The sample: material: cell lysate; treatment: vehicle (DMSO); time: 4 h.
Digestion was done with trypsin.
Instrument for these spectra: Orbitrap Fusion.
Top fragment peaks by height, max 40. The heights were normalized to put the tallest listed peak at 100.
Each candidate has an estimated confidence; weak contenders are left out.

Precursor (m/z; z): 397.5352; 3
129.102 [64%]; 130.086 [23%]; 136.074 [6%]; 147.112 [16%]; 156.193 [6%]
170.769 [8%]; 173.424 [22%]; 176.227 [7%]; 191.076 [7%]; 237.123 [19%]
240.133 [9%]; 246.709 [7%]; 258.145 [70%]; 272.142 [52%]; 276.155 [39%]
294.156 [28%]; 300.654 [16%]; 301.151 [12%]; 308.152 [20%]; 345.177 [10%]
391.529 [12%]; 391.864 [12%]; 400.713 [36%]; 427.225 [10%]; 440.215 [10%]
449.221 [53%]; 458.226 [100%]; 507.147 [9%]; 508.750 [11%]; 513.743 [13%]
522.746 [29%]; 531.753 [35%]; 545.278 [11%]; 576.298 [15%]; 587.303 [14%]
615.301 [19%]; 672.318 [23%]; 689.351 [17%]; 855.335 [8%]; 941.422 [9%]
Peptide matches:
* TYRGHGKDEK (99%)
Monoisotopic mass: 1189.5840 Da | Precursor mass error: -0.2 ppm | Explained intensity: 68% | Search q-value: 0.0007 | Observed mass: 1189.584 Da
Marked peaks: 458.226 b8^2; 258.145 y2-H2O; 129.102 y1-H2O; 449.221 b8-H2O^2; 276.155 y2; 400.713 b7^2; 522.746 b9^2; 672.318 b6; 130.086 y1-NH3; 308.152 b5^2; 615.301 b5; 237.123 a2; 147.112 y1; 576.298 y5; 587.303 a5; 513.743 b9-H2O^2; 301.151 int. GKD; 391.864 prec-NH3^3; 391.529 prec-H2O^3; 545.278 y9^2; 136.074 immonium Y